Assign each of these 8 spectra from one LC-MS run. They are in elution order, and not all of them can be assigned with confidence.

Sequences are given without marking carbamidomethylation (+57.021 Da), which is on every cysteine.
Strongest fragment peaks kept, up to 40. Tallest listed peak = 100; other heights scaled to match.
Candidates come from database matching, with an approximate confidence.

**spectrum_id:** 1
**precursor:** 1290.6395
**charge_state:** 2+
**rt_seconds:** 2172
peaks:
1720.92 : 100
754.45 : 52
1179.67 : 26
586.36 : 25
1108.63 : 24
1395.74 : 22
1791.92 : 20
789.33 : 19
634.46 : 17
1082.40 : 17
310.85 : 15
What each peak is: 586.36 [y6]; 754.45 [y8]; 789.33 [b8]; 1108.63 [y11]; 1179.67 [y12]; 1395.74 [y14]; 1720.92 [y17]; 1791.92 [y18]
Top candidate: AAEETTADAPVETDAPEKPAPLSAAK, fairly high, 90%
PTMs: none; Explained intensity: 85%

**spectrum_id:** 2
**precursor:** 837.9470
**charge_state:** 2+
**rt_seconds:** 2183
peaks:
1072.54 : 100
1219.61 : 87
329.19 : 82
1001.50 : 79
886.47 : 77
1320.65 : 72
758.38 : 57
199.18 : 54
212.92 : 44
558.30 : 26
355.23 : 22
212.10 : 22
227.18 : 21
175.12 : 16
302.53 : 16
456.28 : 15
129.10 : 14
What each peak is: 175.12 [y1]; 199.18 [a2]; 227.18 [b2]; 329.19 [y3]; 355.23 [b3]; 456.28 [b4]; 558.30 [y5]; 758.38 [y7]; 886.47 [y8]; 1001.50 [y9]; 1072.54 [y10]; 1219.61 [y11]; 1320.65 [y12]
Top candidate: LLQTFADKAEQTPGR, high, 99%
PTMs: none; Explained intensity: 88%

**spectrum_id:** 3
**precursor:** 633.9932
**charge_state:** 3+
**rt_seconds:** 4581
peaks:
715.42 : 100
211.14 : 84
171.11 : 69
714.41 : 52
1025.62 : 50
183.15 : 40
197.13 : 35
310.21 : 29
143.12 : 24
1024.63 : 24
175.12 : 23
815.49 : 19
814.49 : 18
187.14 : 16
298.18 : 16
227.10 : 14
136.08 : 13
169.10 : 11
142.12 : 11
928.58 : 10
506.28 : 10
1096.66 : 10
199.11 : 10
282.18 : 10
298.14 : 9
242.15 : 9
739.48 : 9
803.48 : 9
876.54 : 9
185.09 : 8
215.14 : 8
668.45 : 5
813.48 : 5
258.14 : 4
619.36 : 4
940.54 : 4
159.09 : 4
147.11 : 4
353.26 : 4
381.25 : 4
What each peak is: 175.12 [y1]; 187.14 [a2]; 197.13 [b2-H2O]; 215.14 [b2]; 298.14 [int. PEA]; 298.18 [b3-H2O]; 506.28 [y4]; 619.36 [y5]; 668.45 [y6-CH4SO]; 715.42 [y6-NH3]; 739.48 [y7-CH4SO]; 803.48 [y7]; 876.54 [y8-CH4SO]; 940.54 [y8]
Top candidate: LTTPEASEMHALLALM[Oxidation]R, fairly high, 90%
PTMs: oxidation on M16; Explained intensity: 32%

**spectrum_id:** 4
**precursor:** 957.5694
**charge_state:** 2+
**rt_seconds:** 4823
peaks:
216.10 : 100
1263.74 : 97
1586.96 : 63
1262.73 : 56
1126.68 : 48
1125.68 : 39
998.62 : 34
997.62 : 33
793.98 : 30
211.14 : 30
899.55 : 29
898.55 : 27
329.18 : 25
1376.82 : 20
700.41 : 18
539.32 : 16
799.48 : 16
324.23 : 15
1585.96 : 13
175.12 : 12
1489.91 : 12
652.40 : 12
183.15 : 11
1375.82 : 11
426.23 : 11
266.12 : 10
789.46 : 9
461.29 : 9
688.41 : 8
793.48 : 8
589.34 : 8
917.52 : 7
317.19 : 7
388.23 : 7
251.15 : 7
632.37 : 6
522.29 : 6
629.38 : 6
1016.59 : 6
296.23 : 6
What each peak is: 175.12 [y1]; 183.15 [int. IP-CO]; 211.14 [int. IP]; 216.10 [b2]; 251.15 [int. IH]; 266.12 [int. HQ]; 317.19 [y3]; 324.23 [int. IPL]; 329.18 [b3]; 388.23 [y4]; 426.23 [b4]; 461.29 [int. PLIH]; 522.29 [b5-NH3]; 539.32 [b5]; 589.34 [int. PLIHQ]; 629.38 [y6]; 652.40 [b6]; 688.41 [y13++]; 700.41 [y7]; 789.46 [b7]; 793.48 [y15++]; 799.48 [y8]; 898.55 [y9]; 899.55 [y9 M+1]; 917.52 [b8]; 997.62 [y10]; 998.62 [y10 M+1]; 1016.59 [b9]; 1125.68 [y11]; 1126.68 [y11 M+1]; 1262.73 [y12]; 1375.82 [y13]; 1585.96 [y15]
Top candidate: TNIPLIHQVVVAQLAAAR, high, 99%
PTMs: none; Explained intensity: 74%; Protein: Large ribosomal subunit protein uL4 (rplD, A0A4Y4B138); Residues: 32-49

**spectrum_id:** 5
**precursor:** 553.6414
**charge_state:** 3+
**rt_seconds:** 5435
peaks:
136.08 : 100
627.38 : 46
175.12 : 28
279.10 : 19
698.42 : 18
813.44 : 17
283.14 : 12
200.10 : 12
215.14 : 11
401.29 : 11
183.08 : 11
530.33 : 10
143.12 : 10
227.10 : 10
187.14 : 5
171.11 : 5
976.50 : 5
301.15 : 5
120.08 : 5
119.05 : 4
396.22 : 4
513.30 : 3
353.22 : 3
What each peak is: 136.08 [immonium Y]; 143.12 [int. GL-CO]; 171.11 [int. GL]; 175.12 [y1]; 183.08 [b2-NH3]; 187.14 [int. TL-CO]; 200.10 [b2]; 215.14 [int. TL]; 227.10 [int. PE]; 279.10 [int. YD]; 283.14 [b3-H2O]; 301.15 [b3]; 396.22 [b4-H2O]; 401.29 [y3]; 513.30 [b5]; 530.33 [y4]; 627.38 [y5]; 698.42 [y6]; 813.44 [y7]; 976.50 [y8]
Top candidate: AQTLVGLYDAPEILR, high, 99%
PTMs: none; Explained intensity: 97%

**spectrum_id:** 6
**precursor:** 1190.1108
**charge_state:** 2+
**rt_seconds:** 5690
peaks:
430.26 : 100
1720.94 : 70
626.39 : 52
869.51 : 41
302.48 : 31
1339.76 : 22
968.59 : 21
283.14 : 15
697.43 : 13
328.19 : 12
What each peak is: 283.14 [int. PAN]; 328.19 [b3]; 430.26 [y4]; 626.39 [y6]; 697.43 [y7]; 869.51 [y9]; 968.59 [y10]; 1339.76 [y13]; 1720.94 [y17]
Top candidate: LDVSDEPANVEEIVATAPVPVSK, fairly high, 90%
PTMs: none; Explained intensity: 92%

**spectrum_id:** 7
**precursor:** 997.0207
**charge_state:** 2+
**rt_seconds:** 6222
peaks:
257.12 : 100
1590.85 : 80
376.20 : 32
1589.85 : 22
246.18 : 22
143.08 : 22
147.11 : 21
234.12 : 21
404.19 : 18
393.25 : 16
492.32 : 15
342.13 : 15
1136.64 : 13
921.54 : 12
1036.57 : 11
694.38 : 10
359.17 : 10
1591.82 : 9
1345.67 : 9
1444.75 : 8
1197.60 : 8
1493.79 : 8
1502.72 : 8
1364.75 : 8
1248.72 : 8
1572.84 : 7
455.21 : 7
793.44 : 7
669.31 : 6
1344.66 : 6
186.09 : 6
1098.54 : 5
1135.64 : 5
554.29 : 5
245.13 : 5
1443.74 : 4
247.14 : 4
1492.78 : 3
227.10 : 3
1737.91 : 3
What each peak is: 143.08 [b2]; 147.11 [y1]; 186.09 [int. AN]; 227.10 [int. PE]; 245.13 [int. FP]; 246.18 [y2]; 247.14 [int. VF]; 257.12 [b3]; 342.13 [int. PED]; 359.17 [int. NFP]; 376.20 [a4]; 393.25 [y3]; 404.19 [b4]; 455.21 [int. PEDL]; 492.32 [y4]; 554.29 [int. PEDLV]; 669.31 [int. PEDLVD]; 694.38 [y6]; 793.44 [y7]; 921.54 [y8]; 1036.57 [y9]; 1135.64 [y10]; 1248.72 [y11]; 1492.78 [y13]; 1589.85 [y14]
Top candidate: AANFPEDLVDKVSDVFVK, high, 99%
PTMs: none; Explained intensity: 66%

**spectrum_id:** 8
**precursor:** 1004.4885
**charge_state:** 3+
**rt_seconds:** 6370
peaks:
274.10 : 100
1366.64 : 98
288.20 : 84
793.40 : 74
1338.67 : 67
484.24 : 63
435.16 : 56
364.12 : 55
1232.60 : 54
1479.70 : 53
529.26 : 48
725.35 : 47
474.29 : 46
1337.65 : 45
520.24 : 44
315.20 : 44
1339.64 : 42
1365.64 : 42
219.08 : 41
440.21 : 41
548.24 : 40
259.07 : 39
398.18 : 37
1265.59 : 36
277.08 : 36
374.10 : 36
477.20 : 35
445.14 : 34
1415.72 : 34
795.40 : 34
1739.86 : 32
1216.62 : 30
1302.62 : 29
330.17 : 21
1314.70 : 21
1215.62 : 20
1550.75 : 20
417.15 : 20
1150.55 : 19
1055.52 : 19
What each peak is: 330.17 [b3]; 474.29 [y4]; 477.20 [b4]; 484.24 [b5-CH4SO]; 520.24 [a5]; 548.24 [b5]; 1232.60 [y22++]; 1739.86 [y15]
Top candidate: LSEM[Oxidation]APPSSIQDAWSSTLRDYADDLVK, low, 60% / another sequence or form, low, 40%

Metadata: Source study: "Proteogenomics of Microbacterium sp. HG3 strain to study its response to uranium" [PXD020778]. The sample is from Microbacterium sp. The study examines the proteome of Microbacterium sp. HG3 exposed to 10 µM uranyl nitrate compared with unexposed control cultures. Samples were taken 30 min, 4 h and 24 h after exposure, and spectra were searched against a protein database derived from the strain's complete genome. The sample: strain: HG3. Proteolysis was carried out with trypsin. The data come from Q Exactive HF.